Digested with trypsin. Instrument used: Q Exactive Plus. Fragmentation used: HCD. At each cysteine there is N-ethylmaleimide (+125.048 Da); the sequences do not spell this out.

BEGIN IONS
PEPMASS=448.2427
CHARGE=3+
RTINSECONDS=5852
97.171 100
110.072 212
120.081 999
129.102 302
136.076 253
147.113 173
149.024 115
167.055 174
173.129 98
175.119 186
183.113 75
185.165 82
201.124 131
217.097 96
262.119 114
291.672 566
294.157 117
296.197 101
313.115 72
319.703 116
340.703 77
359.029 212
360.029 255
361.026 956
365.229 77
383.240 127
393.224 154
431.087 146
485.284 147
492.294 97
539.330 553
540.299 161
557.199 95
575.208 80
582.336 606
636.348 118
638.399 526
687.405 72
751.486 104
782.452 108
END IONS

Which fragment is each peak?
Imm-F	120.081
y5	539.330
y6	638.399
y1-18	129.102
Imm-H	110.072
y1	147.113
VGVH internal	393.224
y3	383.240
GVH internal	294.157
y6^2	319.703
b2	262.119
y7	751.486
b6-17	575.208
y3-18	365.229

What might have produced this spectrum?
FNDGSAIVGVHVK (confident, 99%)

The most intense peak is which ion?
That's Imm-F at m/z 120.081, in other words the immonium ion of phenylalanine.

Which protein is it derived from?
SD04505p (CG14971, Q960F0), residues 415 to 427; the same sequence is also encoded elsewhere (other genes: 1).

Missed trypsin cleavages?
No site was missed.